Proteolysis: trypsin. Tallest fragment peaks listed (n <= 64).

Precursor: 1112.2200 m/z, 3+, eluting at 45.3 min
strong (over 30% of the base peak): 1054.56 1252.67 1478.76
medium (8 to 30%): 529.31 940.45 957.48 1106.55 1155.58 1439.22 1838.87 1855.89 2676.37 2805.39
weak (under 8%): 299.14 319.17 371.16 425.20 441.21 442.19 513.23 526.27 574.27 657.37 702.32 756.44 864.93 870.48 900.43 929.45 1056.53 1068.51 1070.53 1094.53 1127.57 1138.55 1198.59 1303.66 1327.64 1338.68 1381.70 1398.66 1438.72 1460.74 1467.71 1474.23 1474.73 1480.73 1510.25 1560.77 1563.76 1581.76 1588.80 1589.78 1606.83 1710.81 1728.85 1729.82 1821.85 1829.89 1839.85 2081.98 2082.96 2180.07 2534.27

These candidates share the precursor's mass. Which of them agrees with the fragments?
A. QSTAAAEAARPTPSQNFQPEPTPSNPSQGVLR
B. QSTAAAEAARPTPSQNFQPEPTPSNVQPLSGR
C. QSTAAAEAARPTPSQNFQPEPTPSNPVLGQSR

B, namely QSTAAAEAARPTPSQNFQPEPTPSNVQPLSGR.

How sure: firm
Fragment ions:
y3	319.17
y5	529.31
y6	657.37
y7	756.44
y8	870.48
y10	1054.56
y12	1252.67
y13	1381.70
y14	1478.76
y15	1606.83
y23	2534.27
y25	2676.37
y25++	1338.68
y26	2805.39
y27++	1438.72
y28++	1474.23
b10	957.48
b12	1155.58
b15	1467.71
b16	1581.76
b17	1728.85
b17++	864.93
b20	2082.96
b21	2180.07
y14-H2O	1460.74
y15-H2O	1588.80
y15-NH3	1589.78
b3-H2O	299.14
b4-NH3	371.16
b5-H2O	441.21
b5-NH3	442.19
b6-NH3	513.23
b10-NH3	940.45
b12-NH3	1138.55
b16-H2O	1563.76
b17-H2O	1710.81
b18-H2O	1838.87
b18-NH3	1839.85
precursor-NH3+++	1106.55
int(PEPT)	425.20
int(PSNVQ)	526.27
int(PSQNFQ)	702.32